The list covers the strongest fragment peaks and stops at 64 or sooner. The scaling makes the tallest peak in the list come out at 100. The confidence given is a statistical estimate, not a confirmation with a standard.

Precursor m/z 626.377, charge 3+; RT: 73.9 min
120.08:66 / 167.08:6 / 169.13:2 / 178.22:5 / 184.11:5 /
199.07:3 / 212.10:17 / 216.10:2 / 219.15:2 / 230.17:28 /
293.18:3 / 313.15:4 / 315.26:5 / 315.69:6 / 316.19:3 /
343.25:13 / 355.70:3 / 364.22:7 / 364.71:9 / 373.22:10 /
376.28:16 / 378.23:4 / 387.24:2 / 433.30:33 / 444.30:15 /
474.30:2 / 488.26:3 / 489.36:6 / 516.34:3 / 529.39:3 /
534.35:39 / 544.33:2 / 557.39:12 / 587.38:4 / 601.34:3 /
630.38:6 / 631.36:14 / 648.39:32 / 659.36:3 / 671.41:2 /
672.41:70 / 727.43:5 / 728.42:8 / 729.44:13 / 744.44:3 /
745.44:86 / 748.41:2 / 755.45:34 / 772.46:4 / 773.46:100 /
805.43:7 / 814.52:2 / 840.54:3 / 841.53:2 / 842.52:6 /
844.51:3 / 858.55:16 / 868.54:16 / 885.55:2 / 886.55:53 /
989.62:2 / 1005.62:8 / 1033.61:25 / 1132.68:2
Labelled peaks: 120.08 -> imm(F), 184.11 -> int PN-28, 212.10 -> int PN, 216.10 -> int NT, 230.17 -> cleaved tag, 313.15 -> int PNT, 315.26 -> a1, 315.69 -> y4-18^2+, 316.19 -> y4-17^2+, 343.25 -> b1, 364.22 -> y5-18^2+, 364.71 -> y5-17^2+, 373.22 -> y5^2+, 376.28 -> y1, 433.30 -> y2, 444.30 -> b2, 516.34 -> y3-18, 529.39 -> a3, 534.35 -> y3, 544.33 -> y8-17^2+, 557.39 -> b3, 630.38 -> y4-18, 631.36 -> y4-17, 648.39 -> y4, 672.41 -> b4, 727.43 -> y5-18, 728.42 -> y5-17, 745.44 -> y5, 755.45 -> b5-18, 773.46 -> b5, 844.51 -> y6, 858.55 -> a6, 868.54 -> b6-18, 886.55 -> b6, 1005.62 -> a7, 1033.61 -> b7, 1132.68 -> b8
Proposed sequence: (tmt)-LTLDTIFVPNTGK(tmt)
Reliability: high
Other possibilities: n/a
Formula: C81[13C]8H147N17[15N]2O24
Bonds covered: 12 of 12
From protein: Non-selective voltage-gated ion channel VDAC3 (Vdac3, Q60931)
Protein positions: 97-109
Taxon: Mus musculus
Neutral mass: 1876.109 Da
Residues whose order the peaks leave open: none

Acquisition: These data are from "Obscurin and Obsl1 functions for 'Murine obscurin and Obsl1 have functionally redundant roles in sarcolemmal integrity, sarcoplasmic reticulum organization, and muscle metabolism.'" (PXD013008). The biological material was derived from Mus musculus. Recorded for this sample: run type: fraction series; material: soleus muscle. The peptides come from proteins digested with trypsin. Recorded with HCD fragmentation (instrument: LTQ Orbitrap Elite).